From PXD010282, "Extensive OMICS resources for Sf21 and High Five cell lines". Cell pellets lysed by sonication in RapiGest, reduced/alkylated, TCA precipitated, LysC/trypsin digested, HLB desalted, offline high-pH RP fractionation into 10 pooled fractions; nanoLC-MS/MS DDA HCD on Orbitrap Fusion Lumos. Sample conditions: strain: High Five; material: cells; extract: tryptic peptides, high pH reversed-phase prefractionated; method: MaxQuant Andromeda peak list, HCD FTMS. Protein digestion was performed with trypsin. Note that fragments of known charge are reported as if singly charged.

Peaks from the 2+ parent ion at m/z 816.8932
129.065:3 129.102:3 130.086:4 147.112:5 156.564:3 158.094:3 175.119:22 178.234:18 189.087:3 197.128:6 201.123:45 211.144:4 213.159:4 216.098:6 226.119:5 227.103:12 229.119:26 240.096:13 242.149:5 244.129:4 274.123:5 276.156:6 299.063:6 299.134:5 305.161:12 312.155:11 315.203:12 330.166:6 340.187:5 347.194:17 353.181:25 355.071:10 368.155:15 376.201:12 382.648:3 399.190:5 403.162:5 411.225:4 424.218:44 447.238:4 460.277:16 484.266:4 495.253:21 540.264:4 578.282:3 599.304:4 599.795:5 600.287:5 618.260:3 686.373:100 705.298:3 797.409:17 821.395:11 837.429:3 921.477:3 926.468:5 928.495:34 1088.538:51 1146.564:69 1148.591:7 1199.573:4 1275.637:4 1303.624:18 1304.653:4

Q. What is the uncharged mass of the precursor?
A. The value is 1631.772 Da, the product of (m/z − 1.00728) and 2.

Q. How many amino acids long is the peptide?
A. Its length is 14 residues.

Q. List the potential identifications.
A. DITSQC[Carbamidomethyl]LEPEIAEK
Estimated probability: 99%

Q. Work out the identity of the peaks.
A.
- 129.102: y1-H2O
- 130.086: y1-NH3
- 147.112: y1
- 189.087: int TS
- 201.123: a2
- 216.098: int SQ
- 227.103: int EP
- 229.119: b2
- 274.123: int C[Carbamidomethyl]L
- 276.156: y2
- 312.155: b3-H2O
- 330.166: b3
- 340.187: int LEP
- 347.194: y3
- 399.190: b4-H2O
- 403.162: int C[Carbamidomethyl]LE
- 411.225: int PEIA
- 460.277: y4
- 540.264: int PEIAE
- 599.795: y10-H2O^2
- 600.287: y10-NH3^2
- 686.373: y6
- 797.409: y7-H2O
- 928.495: y8
- 1088.538: y9
- 1199.573: y10-NH3
- 1303.624: y11

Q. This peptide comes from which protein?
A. Uncharacterized protein LOC113492785 (LOC113492785, A0A7E5VDB7, Trichoplusia ni), residues 268 to 281.

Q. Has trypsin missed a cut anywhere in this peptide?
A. Missed cleavages: none.